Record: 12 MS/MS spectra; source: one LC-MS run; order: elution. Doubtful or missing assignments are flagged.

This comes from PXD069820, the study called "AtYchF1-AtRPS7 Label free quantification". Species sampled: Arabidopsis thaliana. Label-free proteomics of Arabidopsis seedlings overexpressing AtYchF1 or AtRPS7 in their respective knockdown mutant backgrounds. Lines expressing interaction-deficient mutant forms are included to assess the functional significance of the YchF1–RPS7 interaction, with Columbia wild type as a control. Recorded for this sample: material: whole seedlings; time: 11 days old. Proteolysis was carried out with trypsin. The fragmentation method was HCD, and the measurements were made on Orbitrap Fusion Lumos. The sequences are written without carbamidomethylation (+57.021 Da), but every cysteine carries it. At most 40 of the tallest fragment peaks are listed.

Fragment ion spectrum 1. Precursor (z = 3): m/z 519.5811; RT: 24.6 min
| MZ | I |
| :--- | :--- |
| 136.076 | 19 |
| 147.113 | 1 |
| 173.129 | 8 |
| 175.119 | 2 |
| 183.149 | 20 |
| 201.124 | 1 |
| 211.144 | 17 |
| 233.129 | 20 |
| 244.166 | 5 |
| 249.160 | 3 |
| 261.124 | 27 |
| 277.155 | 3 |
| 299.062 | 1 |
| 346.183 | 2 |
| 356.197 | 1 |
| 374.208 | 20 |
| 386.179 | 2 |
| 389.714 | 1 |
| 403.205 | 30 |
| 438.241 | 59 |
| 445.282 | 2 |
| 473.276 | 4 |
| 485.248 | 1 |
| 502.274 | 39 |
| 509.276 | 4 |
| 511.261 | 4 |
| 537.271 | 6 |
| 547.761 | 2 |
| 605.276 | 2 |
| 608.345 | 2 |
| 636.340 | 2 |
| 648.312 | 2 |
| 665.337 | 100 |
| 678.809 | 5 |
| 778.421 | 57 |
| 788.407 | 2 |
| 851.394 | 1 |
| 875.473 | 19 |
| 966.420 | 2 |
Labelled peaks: 147.113 y1 | 851.394 y8 | 966.420 y9 | 547.761 y10^2 | 605.276 y11^2 | 678.809 y12^2 | 201.124 b2 | 173.129 a2
Sequence: SLFDKDGDGCITTK
Probability correct: 0.90
Intensity explained: 5%
Bond coverage: 6 of 13
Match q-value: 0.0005

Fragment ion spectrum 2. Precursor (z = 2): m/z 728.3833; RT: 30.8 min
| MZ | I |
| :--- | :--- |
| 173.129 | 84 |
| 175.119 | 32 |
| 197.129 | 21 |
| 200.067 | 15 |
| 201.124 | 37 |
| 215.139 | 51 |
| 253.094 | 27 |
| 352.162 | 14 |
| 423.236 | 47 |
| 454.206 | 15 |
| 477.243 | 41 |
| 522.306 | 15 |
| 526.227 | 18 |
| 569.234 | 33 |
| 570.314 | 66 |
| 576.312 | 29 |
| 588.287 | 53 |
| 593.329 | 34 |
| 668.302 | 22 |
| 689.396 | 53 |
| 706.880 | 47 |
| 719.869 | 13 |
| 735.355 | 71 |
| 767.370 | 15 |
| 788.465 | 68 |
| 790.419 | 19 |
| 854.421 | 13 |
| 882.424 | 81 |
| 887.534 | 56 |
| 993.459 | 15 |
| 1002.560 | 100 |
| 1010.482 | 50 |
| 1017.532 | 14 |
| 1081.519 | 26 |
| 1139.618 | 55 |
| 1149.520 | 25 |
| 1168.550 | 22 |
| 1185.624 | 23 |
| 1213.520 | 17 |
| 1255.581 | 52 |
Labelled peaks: 175.119 y1 | 477.243 y5 | 576.312 y6 | 689.396 y7 | 788.465 y8 | 887.534 y9 | 1002.560 y10 | 1139.618 y11 | 570.314 y11^2 | 454.206 b4 | 569.234 b5 | 668.302 b6 | 767.370 b7 | 200.067 b2-H2O | 719.869 precursor-NH3^2 | 253.094 int(HD) | 352.162 int(VHD)
Sequence: [Carbamyl]-SSVHDVVLVGGSTR
Probability correct: 0.80
Next best: other [0.20]

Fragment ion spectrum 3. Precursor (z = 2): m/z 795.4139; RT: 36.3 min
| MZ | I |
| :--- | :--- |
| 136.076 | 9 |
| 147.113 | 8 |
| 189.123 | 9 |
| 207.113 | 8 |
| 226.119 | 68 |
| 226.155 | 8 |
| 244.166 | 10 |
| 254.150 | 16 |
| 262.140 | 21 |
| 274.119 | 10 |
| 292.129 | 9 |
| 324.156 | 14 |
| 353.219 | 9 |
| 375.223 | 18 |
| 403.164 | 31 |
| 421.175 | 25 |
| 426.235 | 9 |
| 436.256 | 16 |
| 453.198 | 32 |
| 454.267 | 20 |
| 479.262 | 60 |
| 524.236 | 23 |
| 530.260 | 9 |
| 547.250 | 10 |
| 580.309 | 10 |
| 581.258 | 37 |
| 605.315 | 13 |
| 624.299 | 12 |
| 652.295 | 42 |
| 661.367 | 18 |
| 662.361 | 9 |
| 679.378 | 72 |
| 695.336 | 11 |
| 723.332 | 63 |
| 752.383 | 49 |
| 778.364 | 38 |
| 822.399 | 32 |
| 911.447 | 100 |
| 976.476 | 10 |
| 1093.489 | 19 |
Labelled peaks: 189.123 y2 | 911.447 y10 | 426.235 b4 | 580.309 b6 | 679.378 b7 | 661.367 b7-H2O | 254.150 int(PGV) | 324.156 int(PPE) | 453.198 int(PPEE) | 479.262 int(PQPGV) | 524.236 int(PPEEA) | 581.258 int(PPEEAG)
Sequence: VTPQPGVPPEEAGAAVA
Probability correct: 0.90
Intensity explained: 40%
Bond coverage: 4 of 16
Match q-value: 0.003

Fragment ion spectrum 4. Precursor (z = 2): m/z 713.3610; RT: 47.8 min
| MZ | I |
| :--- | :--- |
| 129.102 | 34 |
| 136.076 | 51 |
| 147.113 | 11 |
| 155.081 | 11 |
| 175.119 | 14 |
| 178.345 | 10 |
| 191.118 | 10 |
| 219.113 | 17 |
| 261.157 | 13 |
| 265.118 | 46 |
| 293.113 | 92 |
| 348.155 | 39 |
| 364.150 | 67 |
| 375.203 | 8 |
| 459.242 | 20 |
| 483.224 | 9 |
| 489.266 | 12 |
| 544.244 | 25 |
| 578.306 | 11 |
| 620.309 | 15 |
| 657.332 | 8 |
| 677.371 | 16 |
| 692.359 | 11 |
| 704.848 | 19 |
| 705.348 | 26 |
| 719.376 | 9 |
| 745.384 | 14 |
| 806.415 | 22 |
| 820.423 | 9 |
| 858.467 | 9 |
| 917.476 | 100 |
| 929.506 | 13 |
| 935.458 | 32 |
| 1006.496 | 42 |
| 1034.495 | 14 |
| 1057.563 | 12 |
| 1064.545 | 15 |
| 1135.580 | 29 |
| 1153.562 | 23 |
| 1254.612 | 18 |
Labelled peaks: 175.119 y1 | 578.306 y5 | 677.371 y6 | 806.415 y7 | 935.458 y8 | 1006.496 y9 | 1153.562 y10 | 1254.612 y11 | 620.309 b5 | 704.848 precursor-NH3^2 | 348.155 int(FAE) | 705.348 precursor-NH3^2 13C
Sequence: [Carbamyl]-KTFAEEVNAAFR
Probability correct: 0.75
Next best: K[Carbamyl]TFAEEVNAAFR [0.15]
The peaks do not settle the modification site.

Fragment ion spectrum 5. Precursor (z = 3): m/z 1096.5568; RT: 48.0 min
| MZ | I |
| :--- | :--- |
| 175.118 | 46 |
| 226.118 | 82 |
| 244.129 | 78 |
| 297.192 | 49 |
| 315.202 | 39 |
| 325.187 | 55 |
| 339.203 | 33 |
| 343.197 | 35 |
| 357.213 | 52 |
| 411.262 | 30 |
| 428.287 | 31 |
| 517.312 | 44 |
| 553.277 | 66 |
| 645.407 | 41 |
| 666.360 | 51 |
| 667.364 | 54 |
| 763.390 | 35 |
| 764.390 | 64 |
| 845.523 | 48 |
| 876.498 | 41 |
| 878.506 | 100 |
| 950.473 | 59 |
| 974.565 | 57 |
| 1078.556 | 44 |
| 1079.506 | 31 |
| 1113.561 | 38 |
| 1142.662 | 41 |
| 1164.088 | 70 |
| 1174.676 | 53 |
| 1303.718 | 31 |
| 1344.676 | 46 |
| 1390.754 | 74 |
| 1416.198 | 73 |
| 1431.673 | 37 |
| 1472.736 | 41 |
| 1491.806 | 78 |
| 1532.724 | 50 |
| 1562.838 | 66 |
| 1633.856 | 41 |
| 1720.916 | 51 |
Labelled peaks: 175.118 y1 | 517.312 y4 | 645.407 y5 | 845.523 y7 | 974.565 y8 | 1174.676 y10 | 1303.718 y11 | 1390.754 y12 | 1491.806 y13 | 1562.838 y14 | 1633.856 y15 | 1720.916 y16 | 1113.561 y21^2 | 1164.088 y22^2 | 1416.198 y28^2 | 1472.736 y29^2 | 244.129 b3 | 343.197 b4 | 226.118 b3-H2O | 325.187 b4-H2O | 315.202 a4 | 357.213 int(GSVL)
Sequence: VGSVLGSSSSVTSTTSESAATSESIESLKQTLR with an M+1 precursor
Probability correct: 0.99
Intensity explained: 58%
Bond coverage: 17 of 32
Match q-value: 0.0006

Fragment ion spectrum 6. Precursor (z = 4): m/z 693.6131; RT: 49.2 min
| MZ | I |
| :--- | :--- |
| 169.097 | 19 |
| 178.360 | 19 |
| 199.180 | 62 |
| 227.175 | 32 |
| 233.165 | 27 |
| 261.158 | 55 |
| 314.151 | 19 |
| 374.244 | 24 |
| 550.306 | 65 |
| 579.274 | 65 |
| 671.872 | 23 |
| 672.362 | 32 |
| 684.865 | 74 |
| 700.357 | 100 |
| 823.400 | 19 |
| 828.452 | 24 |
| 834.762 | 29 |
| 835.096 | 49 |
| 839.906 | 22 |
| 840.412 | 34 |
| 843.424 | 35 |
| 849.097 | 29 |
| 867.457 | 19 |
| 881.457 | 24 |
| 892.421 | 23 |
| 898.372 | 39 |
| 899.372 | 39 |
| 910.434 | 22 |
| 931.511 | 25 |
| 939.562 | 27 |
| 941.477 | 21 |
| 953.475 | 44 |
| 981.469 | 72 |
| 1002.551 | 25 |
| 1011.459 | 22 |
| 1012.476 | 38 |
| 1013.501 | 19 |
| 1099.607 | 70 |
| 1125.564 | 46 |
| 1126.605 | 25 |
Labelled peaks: 700.357 y6 | 828.452 y7 | 839.906 y14^2 | 849.097 y21^3 | 227.175 b2 | 199.180 a2 | 840.412 y14^2 13C
Sequence: ILVDRDPIK[Carbamyl]TSFEEWAKPGHFSR
Probability correct: 0.35
Next best: other [0.65]

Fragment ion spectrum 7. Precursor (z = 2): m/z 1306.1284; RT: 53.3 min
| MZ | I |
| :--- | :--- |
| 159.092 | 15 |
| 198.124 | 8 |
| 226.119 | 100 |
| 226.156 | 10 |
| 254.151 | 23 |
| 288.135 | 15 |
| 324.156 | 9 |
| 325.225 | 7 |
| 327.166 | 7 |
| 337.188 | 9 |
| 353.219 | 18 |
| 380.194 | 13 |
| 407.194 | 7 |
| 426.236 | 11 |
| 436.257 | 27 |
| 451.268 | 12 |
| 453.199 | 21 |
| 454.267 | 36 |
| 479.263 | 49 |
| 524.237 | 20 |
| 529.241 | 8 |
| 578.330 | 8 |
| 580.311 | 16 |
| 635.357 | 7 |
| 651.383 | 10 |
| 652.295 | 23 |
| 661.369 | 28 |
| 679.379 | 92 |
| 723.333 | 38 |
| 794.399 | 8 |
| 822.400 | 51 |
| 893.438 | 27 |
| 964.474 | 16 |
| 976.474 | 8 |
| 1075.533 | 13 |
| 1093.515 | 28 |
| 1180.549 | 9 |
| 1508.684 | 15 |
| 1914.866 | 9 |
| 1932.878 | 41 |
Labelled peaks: 407.194 y3 | 1932.878 y20 | 426.236 b4 | 580.311 b6 | 679.379 b7 | 1914.866 y20-H2O | 661.369 b7-H2O | 651.383 a7 | 254.151 int(PGV) | 324.156 int(PPE) | 327.166 int(TPQ) | 380.194 int(PQPG) | 453.199 int(PPEE) | 479.263 int(PQPGV) | 524.237 int(PPEEA) | 159.092 imm W
Sequence: VTPQPGVPPEEAGAAVAAESSTGTWTT
Probability correct: 0.60
Next best: other [0.40]

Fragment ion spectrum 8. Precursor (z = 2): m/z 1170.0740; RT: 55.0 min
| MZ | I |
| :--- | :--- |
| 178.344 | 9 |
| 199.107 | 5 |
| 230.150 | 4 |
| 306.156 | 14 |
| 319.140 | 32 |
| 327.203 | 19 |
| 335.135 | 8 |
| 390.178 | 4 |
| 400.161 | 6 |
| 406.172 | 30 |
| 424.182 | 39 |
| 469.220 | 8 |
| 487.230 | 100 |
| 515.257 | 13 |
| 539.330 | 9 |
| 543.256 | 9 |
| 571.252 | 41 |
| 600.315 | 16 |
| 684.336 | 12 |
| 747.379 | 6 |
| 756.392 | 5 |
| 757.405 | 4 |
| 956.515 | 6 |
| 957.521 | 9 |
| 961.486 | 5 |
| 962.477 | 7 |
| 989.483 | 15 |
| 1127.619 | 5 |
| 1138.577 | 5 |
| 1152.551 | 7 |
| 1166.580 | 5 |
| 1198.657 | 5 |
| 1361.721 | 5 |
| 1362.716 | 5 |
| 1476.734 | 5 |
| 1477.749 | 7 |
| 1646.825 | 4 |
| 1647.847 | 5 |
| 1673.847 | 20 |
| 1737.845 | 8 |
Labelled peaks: no assignments
Sequence: no reliable match

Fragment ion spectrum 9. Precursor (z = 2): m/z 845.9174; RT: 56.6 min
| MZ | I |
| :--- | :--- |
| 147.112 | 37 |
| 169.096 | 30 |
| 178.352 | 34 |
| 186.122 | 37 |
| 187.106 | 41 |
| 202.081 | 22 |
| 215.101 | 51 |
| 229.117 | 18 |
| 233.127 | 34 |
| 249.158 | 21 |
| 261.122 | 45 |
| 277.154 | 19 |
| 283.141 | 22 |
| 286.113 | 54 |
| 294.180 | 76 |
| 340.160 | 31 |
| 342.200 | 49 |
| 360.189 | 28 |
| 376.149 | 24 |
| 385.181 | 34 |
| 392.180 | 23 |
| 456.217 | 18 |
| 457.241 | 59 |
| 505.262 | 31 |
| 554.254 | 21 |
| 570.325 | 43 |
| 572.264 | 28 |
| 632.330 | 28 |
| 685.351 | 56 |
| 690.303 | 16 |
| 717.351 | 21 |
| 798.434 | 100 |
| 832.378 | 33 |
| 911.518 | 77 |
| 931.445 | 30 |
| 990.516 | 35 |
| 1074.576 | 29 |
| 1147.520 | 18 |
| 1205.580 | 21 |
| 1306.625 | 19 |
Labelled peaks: 147.112 y1 | 990.516 y9 | 286.113 b2 | 385.181 b3 | 456.217 b4
Sequence: [Carbamyl]-NQVAMNPVNTVFDAK
Probability correct: 0.40
Next best: other [0.60]

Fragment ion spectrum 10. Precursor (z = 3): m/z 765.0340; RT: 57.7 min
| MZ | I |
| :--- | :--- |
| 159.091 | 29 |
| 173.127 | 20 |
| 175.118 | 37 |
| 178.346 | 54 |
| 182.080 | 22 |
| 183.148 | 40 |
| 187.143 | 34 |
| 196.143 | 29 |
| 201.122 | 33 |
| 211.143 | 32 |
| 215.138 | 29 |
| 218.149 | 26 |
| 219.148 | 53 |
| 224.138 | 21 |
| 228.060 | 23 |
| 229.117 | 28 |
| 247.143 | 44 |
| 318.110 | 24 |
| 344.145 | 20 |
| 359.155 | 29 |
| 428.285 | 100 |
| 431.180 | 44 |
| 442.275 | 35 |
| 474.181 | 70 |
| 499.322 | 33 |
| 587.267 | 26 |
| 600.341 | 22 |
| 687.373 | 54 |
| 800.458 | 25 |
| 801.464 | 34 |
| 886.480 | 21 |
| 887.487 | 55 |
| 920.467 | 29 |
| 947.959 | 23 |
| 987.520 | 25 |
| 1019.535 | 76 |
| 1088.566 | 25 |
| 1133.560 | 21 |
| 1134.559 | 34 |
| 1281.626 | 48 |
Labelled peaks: 218.149 y2 | 428.285 y4 | 499.322 y5 | 886.480 y8 | 987.520 y9 | 1088.566 y10 | 359.155 b3 | 474.181 b4 | 587.267 b5 | 201.122 y2-NH3 | 228.060 b2-H2O | 344.145 int(DLD)
Sequence: [Carbamyl]-SDLDIVSNASCTTNCLAPLAK
Probability correct: 0.40
Next best: other [0.60]

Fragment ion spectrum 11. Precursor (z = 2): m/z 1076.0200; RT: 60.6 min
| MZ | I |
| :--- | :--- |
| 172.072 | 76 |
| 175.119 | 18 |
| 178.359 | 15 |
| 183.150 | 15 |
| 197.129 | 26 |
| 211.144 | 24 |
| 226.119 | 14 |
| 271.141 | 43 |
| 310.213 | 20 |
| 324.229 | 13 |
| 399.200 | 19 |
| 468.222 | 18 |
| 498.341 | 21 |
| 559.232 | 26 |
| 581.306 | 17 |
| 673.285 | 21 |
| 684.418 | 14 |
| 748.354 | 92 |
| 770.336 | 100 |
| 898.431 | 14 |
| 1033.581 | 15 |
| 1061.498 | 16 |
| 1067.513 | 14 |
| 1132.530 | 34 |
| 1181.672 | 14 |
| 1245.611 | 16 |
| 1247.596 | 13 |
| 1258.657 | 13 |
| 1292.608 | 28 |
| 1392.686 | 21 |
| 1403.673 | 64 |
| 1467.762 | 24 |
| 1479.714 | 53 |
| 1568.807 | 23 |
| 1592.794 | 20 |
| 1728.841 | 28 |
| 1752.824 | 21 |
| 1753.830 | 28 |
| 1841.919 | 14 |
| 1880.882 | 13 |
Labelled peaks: 175.119 y1 | 684.418 y5 | 1258.657 y10 | 1067.513 precursor-NH3^2
Sequence: YWDWELTN[Deamidated]ETQPIWLR
Probability correct: 0.15
Next best: YWDWELTNETQPIWLR with an M+1 precursor [0.10]; other [0.75]
The extra dalton could be deamidation or an isotope peak.

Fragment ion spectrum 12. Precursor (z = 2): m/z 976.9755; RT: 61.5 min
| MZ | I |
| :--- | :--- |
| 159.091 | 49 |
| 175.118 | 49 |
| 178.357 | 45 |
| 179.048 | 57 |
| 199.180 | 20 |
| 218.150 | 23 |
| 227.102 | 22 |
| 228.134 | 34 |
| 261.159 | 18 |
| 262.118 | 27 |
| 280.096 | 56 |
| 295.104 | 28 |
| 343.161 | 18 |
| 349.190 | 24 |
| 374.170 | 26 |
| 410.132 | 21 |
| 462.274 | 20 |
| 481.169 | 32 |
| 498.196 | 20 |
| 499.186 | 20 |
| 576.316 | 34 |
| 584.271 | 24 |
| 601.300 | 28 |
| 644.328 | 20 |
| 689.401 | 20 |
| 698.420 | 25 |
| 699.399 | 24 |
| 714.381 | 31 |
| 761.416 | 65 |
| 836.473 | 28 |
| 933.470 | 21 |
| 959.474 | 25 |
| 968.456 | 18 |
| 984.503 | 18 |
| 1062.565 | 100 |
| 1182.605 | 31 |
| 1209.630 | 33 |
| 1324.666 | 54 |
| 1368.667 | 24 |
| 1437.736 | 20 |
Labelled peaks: 218.150 y2 | 349.190 y3 | 462.274 y4 | 576.316 y5 | 689.401 y6 | 836.473 y7 | 1062.565 y9 | 1209.630 y10 | 1324.666 y11 | 1437.736 y12 | 498.196 b6-H2O | 968.456 precursor-NH3^2 | 374.170 int(FPE) | 601.300 int(PEFLN) | 714.381 int(PEFLNL)
Sequence: ADGNGTIDFPEFLNLMAK
Probability correct: 0.99
Intensity explained: 38%
Bond coverage: 10 of 17
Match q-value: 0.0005